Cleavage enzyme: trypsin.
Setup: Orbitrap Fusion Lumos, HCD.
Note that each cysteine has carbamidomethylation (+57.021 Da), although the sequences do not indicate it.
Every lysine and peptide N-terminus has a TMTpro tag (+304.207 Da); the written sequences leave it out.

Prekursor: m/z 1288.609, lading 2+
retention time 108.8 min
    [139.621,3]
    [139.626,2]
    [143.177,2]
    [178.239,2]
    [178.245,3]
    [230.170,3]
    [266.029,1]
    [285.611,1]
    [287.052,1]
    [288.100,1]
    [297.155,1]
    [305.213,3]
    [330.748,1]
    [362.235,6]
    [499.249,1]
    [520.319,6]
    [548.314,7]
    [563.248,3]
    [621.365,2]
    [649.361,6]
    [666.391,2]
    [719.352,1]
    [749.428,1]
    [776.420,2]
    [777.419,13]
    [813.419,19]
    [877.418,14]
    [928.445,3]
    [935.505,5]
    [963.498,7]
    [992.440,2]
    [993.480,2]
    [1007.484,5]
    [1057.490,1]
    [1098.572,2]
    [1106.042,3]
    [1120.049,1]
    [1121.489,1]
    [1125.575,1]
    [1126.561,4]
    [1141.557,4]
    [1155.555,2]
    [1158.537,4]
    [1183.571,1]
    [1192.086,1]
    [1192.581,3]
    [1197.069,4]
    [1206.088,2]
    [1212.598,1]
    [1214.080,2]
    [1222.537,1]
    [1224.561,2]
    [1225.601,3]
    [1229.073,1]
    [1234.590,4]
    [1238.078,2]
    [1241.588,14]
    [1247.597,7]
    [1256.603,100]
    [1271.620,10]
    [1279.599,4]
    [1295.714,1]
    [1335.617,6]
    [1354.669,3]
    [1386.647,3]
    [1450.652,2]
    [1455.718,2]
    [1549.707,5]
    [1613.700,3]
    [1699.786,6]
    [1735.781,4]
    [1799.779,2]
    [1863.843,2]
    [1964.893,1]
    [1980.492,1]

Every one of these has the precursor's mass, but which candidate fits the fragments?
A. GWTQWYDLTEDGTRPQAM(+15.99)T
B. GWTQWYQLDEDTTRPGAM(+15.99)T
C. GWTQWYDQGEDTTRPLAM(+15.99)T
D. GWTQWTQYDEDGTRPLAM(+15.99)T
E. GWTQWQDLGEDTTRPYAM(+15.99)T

Candidate A: GWTQWYDLTEDGTRPQAM(+15.99)T.

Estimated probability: 0.99
Assigned peaks:
mz,ion
1256.603,prec-CH4SO^2
813.419,y8-CH4SO
1241.588,b7
877.418,y8
777.419,b4
1271.620,y12-CH4SO
963.498,b5
548.314,b2
1699.786,b11
362.235,b1
1335.617,y12
649.361,b3
520.319,a2
935.505,a5
1549.707,y14-CH4SO
1007.484,b14^2
1126.561,b6
1279.599,prec-H2O^2
1735.781,y15-CH4SO
1158.537,y11-CH4SO
563.248,y5
1386.647,y13-CH4SO
1354.669,b8
928.445,y9-CH4SO
305.213,whole tag
1613.700,y14
1098.572,a6
1455.718,b9
1799.779,y15
992.440,y9
1155.555,b17^2
1450.652,y13
1863.843,y16-CH4SO
1224.561,b7-NH3
621.365,a3
1057.490,y10-CH4SO
499.249,y5-CH4SO
1229.073,b18^2
1222.537,y11
749.428,a4
719.352,y6
1121.489,y10
1964.893,y17-CH4SO
297.155,int. PQA